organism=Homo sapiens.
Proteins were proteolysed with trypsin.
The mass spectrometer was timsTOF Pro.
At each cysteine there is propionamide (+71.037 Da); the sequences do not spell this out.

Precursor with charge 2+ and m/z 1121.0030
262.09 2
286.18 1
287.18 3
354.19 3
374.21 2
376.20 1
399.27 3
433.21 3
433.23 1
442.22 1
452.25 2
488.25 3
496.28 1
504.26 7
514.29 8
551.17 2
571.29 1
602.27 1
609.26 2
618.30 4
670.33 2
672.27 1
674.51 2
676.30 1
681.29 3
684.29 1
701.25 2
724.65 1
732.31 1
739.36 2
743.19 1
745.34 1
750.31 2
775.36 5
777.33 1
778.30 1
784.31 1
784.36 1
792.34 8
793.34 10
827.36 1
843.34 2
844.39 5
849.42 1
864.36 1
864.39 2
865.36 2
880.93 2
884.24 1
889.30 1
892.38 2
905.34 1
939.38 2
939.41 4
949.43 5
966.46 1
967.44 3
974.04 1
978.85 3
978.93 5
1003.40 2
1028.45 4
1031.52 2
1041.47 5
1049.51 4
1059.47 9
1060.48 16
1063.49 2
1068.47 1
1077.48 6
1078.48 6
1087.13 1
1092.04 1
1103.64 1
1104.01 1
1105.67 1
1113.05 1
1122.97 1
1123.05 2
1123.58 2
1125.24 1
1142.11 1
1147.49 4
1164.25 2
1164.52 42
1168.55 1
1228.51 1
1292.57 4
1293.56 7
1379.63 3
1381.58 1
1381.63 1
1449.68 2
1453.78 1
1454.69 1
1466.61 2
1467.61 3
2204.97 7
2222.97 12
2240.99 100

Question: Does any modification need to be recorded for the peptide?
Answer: No.

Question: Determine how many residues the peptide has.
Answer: It contains 20 residues.

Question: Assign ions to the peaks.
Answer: 1164.52 -> y10; 1060.48 -> b10-NH3; 1059.47 -> b10-H2O; 514.29 -> b5; 792.34 -> y7; 504.26 -> y5; 1078.48 -> b10 isotope; 1077.48 -> b10; 775.36 -> b7; 844.39 -> b8-H2O; 949.43 -> b9; 1292.57 -> y11; 939.41 -> y8; 618.30 -> y6; 1147.49 -> y10-NH3; 399.27 -> b4; 433.21 -> y4; 1379.63 -> y12; 670.33 -> b6-H2O; 1449.68 -> b13; 864.36 -> y15++; 376.20 -> y3; 1068.47 -> y19-H2O++; 732.31 -> internal PQFCNA; 496.28 -> b5-H2O; 286.18 -> b3; 777.33 -> y14++

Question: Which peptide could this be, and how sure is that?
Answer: SVVIDCSSSQPQFCNAGSNR [99%]

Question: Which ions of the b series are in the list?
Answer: b3, b4, b5, b7, b9, b10 and b13.

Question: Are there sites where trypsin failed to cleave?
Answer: None present.

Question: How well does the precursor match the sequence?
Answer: Expected m/z 1121.0048; deviation -1.6 ppm.